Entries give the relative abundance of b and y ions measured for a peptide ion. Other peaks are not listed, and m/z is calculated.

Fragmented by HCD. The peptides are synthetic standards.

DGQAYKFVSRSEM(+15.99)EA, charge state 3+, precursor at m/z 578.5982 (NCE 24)
173.056, 0.090 b_2+
219.098, 0.070 y_2+
301.114, 0.140 b_3+
366.133, 0.040 y_3+
372.151, 0.090 b_4+
405.693, 0.050 b_7++
455.227, 0.050 b_8++
498.743, 0.020 b_9++
535.215, 0.060 b_5+
576.793, 0.090 b_10++
600.290, 0.070 y_10++
663.310, 0.050 b_6+
681.822, 0.170 y_11++
684.831, 0.310 b_12++
717.340, 0.420 y_12++
758.348, 0.840 b_13++
781.369, 0.090 y_13++
810.378, 0.190 b_7+
822.870, 1.000 b_14++
825.341, 0.210 y_7+
909.446, 0.030 b_8+

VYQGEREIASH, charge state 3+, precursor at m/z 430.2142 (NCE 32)
156.077, 1.000 y_1+
243.109, 0.250 y_2+
263.139, 0.040 b_2+
314.146, 0.080 y_3+
356.690, 0.020 y_6++
427.230, 0.030 y_4+
449.723, 0.150 y_8++
513.752, 0.190 y_9++
556.273, 0.020 y_5+
595.283, 0.210 y_10++
712.374, 0.030 y_6+
841.416, 0.030 y_7+
898.438, 0.120 y_8+
1026.496, 0.020 y_9+

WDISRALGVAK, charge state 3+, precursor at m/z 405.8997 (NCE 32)
147.113, 0.990 y_1+
218.150, 0.750 y_2+
302.114, 0.070 b_2+
317.218, 0.050 y_3+
357.735, 0.030 y_7++
374.240, 0.190 y_4+
401.251, 0.270 y_8++
457.793, 0.420 y_9++
487.324, 0.050 y_5+
515.306, 1.000 y_10++
558.361, 0.050 y_6+
801.494, 0.130 y_8+
899.473, 0.030 b_8+